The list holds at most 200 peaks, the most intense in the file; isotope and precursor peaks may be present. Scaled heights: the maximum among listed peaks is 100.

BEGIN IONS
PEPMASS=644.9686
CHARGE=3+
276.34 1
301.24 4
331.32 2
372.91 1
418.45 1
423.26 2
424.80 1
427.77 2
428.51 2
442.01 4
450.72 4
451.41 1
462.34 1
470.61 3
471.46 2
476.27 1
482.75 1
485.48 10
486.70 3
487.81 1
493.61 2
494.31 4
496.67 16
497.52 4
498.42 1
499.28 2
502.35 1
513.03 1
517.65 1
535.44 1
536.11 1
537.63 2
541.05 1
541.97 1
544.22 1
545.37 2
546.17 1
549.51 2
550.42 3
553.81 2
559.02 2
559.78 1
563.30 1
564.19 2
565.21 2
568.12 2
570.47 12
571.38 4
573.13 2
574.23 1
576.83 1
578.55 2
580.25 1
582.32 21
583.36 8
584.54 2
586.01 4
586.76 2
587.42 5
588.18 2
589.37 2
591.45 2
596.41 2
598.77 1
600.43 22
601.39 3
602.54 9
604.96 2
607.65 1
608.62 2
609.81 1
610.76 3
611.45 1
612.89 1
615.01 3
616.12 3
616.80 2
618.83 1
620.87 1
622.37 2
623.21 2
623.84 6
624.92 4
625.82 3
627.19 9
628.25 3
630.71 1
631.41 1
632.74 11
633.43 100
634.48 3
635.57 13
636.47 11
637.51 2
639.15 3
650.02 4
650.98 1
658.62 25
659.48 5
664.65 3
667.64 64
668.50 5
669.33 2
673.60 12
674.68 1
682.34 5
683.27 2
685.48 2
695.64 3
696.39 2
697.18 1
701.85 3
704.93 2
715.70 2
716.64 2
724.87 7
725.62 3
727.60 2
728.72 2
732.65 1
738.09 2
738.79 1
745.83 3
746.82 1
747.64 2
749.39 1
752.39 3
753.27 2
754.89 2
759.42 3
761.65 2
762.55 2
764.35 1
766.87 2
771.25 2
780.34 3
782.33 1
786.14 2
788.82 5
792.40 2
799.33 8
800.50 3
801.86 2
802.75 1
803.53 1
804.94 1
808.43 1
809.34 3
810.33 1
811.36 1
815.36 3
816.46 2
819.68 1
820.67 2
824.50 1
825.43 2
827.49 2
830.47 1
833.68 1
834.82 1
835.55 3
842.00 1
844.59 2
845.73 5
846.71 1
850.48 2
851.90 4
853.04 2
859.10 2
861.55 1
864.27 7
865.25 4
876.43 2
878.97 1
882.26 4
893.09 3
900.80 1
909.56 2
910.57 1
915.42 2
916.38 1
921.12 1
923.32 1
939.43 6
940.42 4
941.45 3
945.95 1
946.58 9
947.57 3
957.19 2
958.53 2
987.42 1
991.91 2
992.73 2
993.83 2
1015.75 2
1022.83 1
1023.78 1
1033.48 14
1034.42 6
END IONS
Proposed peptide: ENIKDYHSFNDFFTR
ID confidence: confident, 99%
Other contenders: none found
Modifications: none | Elemental formula: C88H121N23O27 | Theoretical neutral mass: 1931.8802 Da | Mass error: +1.9 ppm | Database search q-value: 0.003 | Observed mass: 1931.884 Da
Fragment matches: 423.26 [y3], 570.47 [y4], 685.48 [y5], 799.33 [y6], 946.58 [y7], 1033.48 [y8], 667.64 [y10²⁺], 485.48 [b4], 600.43 [b5], 658.62 [y10-H2O²⁺], 582.32 [b5-H2O], 673.60 [b11-H2O²⁺], 571.38 [y4 iso1], 601.39 [b5 iso1], 800.50 [y6 iso1], 947.57 [y7 iso1], 1034.42 [y8 iso1]

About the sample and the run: Organisms in this study: Bathymodiolus thermophilus and Bathymodiolus azoricus. The sample: material: gill tissue. For digestion, trypsin was used. Fragment m/z values are accurate only to about 0.5.